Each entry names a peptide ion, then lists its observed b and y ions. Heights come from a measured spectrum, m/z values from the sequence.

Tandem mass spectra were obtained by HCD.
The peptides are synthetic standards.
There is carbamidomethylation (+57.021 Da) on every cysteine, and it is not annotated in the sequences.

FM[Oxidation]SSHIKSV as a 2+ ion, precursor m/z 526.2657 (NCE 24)
```text
	[118.086,44] = y1
	[205.118,617] = y2
	[295.111,441] = b2
	[333.213,455] = y3
	[379.214,44] = y7++
	[382.143,73] = b3
	[424.210,617] = b7++
	[446.297,147] = y4
	[452.731,264] = y8++
	[467.726,852] = b8++
	[583.356,118] = y5
	[606.234,206] = b5
	[670.388,118] = y6
	[719.318,543] = b6
	[757.420,999] = y7
	[847.413,514] = b7
	[904.456,103] = y8
	[934.445,29] = b8
```

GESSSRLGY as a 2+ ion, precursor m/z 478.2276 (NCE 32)
```text
	[182.081,120] = y1
	[187.071,350] = b2
	[239.103,80] = y2
	[274.103,30] = b3
	[352.187,10] = y3
	[508.288,50] = y4
	[595.320,260] = y5
	[604.269,50] = b6
	[682.352,320] = y6
	[717.353,20] = b7
	[769.384,999] = y7
	[774.374,40] = b8
```

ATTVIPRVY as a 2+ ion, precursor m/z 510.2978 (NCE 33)
```text
	[173.092,80] = b2
	[182.081,30] = y1
	[267.655,10] = y4++
	[274.140,30] = b3
	[324.197,30] = y5++
	[373.208,50] = b4
	[437.251,20] = y3
	[534.303,999] = y4
	[647.388,659] = y5
	[746.456,330] = y6
	[847.504,340] = y7
```

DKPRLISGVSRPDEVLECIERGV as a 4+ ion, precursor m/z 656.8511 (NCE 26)
```text
	[118.086,33] = y1
	[175.108,22] = y2
	[244.129,65] = b2
	[287.171,22] = y5++
	[331.209,65] = y3
	[362.229,65] = b6++
	[367.187,141] = y6++
	[405.745,22] = b7++
	[431.708,87] = y7++
	[460.251,261] = y4
	[474.600,33] = b13+++
	[483.790,11] = b9++
	[488.250,98] = y8++
	[517.614,54] = b14+++
	[550.637,185] = b15+++
	[573.336,250] = y5
	[588.332,109] = b16+++
	[631.346,228] = b17+++
	[684.690,43] = b18+++
	[711.397,22] = b13++
	[723.451,11] = b6
	[733.366,423] = y6
	[775.918,228] = b14++
	[794.425,999] = y21+++
	[817.432,65] = b21+++
	[825.452,739] = b15++
	[829.912,43] = y14++
	[836.439,33] = b22+++
	[862.409,282] = y7
	[879.446,22] = y15++
	[881.994,358] = b16++
	[907.957,43] = y16++
	[946.515,250] = b17++
	[951.473,109] = y17++
	[975.493,43] = y8
	[1026.531,54] = b18++
```

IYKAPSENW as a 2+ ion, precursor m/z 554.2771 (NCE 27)
```text
	[205.097,420] = y1
	[277.155,250] = b2
	[319.140,210] = y2
	[395.211,20] = b7++
	[405.250,90] = b3
	[448.183,20] = y3
	[452.232,50] = b8++
	[476.287,370] = b4
	[535.215,10] = y4
	[573.340,30] = b5
	[632.267,420] = y5
	[660.372,20] = b6
	[703.305,250] = y6
	[789.414,180] = b7
	[831.400,999] = y7
	[903.457,340] = b8
	[994.463,639] = y8
```

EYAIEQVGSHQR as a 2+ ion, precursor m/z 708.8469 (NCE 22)
```text
	[293.113,158] = b2
	[303.178,237] = y2
	[364.150,473] = b3
	[440.236,184] = y3
	[470.733,26] = y8++
	[477.234,237] = b4
	[527.268,500] = y4
	[562.794,710] = y10++
	[584.290,999] = y5
	[606.277,184] = b5
	[644.326,158] = y11++
	[683.358,447] = y6
	[734.336,184] = b6
	[811.417,552] = y7
	[833.404,315] = b7
	[890.425,105] = b8
	[940.460,920] = y8
	[977.457,79] = b9
	[1053.544,237] = y9
	[1114.516,158] = b10
	[1124.581,158] = y10
	[1242.575,79] = b11
```

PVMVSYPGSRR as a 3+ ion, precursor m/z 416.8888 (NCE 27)
```text
	[175.119,30] = y1
	[197.128,120] = b2
	[286.667,50] = y5++
	[328.169,30] = b3
	[368.198,20] = y6++
	[411.714,90] = y7++
	[461.249,160] = y8++
	[526.769,999] = y9++
	[572.326,60] = y5
	[576.303,350] = y10++
	[822.422,30] = y7
```

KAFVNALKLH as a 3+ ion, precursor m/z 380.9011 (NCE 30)
```text
	[156.077,999] = y1
	[200.139,30] = b2
	[255.674,90] = y4++
	[269.161,519] = y2
	[291.192,110] = y5++
	[347.208,160] = b3
	[348.214,120] = y6++
	[397.256,519] = y3
	[397.748,100] = y7++
	[446.276,200] = b4
	[471.282,130] = y8++
	[506.801,80] = y9++
	[510.340,330] = y4
	[560.319,90] = b5
	[581.377,270] = y5
	[631.356,110] = b6
	[695.420,360] = y6
	[794.488,130] = y7
```

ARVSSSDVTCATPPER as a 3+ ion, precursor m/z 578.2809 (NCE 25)
```text
	[175.119,20] = y1
	[249.637,250] = y4++
	[300.161,30] = y5++
	[352.172,30] = b7++
	[401.214,100] = y3
	[401.706,110] = b8++
	[415.695,140] = y7++
	[452.230,270] = b9++
	[466.219,140] = y8++
	[498.267,999] = y4
	[532.245,100] = b10++
	[567.764,110] = b11++
	[599.315,490] = y5
	[618.288,230] = b12++
	[670.352,460] = y6
	[703.337,320] = b7
	[802.405,420] = b8
	[830.383,350] = y7
	[831.399,180] = y15++
	[903.453,270] = b9
	[931.430,140] = y8
	[1063.484,30] = b10
	[1134.521,30] = b11
	[1235.568,80] = b12
```

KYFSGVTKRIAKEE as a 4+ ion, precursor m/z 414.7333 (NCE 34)
```text
	[148.060,300] = y1
	[277.103,50] = y2
	[292.166,60] = b2
	[325.526,90] = y8+++
	[358.549,40] = y9+++
	[373.214,20] = y6++
	[377.556,40] = y10+++
	[405.198,80] = y3
	[406.566,30] = y11+++
	[437.261,180] = y7++
	[439.234,90] = b3
	[455.589,30] = y12+++
	[476.235,30] = y4
	[487.785,999] = y8++
	[509.944,40] = y13+++
	[526.266,20] = b4
	[537.319,110] = y9++
	[565.830,280] = y10++
	[583.287,180] = b5
	[589.319,20] = y5
	[609.346,500] = y11++
	[626.364,30] = b11++
	[682.356,20] = b6
	[682.880,140] = y12++
	[745.420,40] = y6
	[873.515,20] = y7
	[974.563,50] = y8
```